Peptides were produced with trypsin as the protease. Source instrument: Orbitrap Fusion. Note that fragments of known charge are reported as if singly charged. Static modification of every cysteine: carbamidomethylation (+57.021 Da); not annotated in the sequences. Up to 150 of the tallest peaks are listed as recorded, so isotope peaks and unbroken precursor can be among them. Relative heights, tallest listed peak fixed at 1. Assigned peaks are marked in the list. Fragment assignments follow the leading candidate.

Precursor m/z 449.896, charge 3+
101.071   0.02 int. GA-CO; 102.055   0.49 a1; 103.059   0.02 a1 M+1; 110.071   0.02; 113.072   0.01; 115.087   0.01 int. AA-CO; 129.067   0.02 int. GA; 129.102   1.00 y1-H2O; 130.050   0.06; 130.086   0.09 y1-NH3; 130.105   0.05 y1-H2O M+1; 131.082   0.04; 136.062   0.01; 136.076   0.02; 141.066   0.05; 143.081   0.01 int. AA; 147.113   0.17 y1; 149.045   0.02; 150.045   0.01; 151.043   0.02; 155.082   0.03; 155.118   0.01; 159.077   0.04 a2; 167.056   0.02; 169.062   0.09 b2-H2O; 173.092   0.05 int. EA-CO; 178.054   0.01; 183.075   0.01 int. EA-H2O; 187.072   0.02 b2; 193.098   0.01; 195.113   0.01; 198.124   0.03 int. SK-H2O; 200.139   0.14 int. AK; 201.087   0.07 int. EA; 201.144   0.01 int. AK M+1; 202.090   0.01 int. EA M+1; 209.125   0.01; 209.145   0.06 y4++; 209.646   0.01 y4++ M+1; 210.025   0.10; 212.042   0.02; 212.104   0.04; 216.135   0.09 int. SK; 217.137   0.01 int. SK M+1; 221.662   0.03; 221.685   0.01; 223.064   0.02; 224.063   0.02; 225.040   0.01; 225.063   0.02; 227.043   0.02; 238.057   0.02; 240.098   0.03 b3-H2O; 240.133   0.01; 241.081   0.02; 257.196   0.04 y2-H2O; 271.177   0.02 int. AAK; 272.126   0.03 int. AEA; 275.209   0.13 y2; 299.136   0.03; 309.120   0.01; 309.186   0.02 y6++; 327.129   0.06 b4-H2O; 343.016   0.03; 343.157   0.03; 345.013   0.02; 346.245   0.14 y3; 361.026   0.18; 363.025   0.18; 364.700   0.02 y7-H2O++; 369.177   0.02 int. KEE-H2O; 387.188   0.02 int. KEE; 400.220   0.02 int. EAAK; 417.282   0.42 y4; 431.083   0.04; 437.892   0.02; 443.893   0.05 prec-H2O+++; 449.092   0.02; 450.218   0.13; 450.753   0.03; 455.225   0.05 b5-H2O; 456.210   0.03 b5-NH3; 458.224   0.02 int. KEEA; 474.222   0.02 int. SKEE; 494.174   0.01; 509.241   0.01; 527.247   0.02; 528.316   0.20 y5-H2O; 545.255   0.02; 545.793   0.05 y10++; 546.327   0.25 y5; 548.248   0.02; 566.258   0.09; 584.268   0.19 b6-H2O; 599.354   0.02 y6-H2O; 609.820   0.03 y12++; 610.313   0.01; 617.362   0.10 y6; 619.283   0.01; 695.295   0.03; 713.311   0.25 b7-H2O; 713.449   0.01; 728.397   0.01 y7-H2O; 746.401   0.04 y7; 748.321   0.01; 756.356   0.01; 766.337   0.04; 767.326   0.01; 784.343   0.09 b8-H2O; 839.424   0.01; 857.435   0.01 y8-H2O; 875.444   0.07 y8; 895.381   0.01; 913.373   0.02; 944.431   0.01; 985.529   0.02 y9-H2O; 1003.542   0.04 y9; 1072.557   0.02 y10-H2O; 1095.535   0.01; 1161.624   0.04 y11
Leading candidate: EGASKEEAEAAKK, probability 99%
Elemental formula: C55H94N16O23; Theoretical neutral mass: 1346.6678 Da; Share of listed intensity explained: 75%; Bond coverage: 12 of 12; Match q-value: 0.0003; Observed mass: 1346.666 Da; Order taken from the database: none